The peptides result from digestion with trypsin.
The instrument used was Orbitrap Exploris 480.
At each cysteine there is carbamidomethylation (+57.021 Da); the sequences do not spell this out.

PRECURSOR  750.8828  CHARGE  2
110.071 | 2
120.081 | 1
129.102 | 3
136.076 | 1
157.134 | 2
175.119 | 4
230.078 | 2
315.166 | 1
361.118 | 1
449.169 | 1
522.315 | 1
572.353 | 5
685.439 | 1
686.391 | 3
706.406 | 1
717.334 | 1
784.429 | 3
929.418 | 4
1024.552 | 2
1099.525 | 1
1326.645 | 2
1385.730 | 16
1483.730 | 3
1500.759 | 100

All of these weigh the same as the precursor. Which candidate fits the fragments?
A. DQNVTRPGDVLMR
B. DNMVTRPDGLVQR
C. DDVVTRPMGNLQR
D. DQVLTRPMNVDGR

Best fit: B

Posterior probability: 99%
Identified fragments: 175.119 y1; 230.078 b2; 361.118 b3; 572.353 y5; 717.334 b6; 784.429 y7; 929.418 b8; 1024.552 y9-NH3; 1099.525 b10; 1326.645 b12; 1385.730 y12; 1500.759 prec